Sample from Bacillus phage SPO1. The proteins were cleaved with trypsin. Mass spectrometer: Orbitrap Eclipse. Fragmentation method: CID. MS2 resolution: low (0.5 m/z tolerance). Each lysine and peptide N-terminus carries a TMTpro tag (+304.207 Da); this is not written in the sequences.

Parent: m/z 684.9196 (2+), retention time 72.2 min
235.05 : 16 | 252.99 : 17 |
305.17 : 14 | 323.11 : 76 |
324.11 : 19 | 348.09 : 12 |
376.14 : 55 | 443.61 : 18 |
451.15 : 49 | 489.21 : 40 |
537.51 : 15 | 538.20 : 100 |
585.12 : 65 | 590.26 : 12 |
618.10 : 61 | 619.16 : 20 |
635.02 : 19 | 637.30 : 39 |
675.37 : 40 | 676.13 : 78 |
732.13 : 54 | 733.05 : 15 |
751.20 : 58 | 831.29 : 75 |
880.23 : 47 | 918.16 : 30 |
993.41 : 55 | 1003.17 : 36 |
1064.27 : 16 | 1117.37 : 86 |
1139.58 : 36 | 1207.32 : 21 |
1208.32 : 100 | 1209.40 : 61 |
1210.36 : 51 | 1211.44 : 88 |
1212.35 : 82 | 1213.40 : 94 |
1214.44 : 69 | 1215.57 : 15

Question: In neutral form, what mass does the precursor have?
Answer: 1367.825 Da, which is the difference m/z − 1.00728 multiplied by 2.

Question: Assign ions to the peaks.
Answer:
451.15	y1+
538.20	y2+
637.30	y3+
751.20	y4+
880.23	y5+
993.41	y6+
376.14	b1+
489.21	b2+
618.10	b3+
732.13	b4+
831.29	b5+
348.09	a1+
590.26	a3+
676.13	precursor-H2O++
619.16	b3+ M+1
733.05	b4+ M+1

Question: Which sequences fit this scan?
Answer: ALENVSK (confidence 99%)

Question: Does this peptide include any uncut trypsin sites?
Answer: Zero.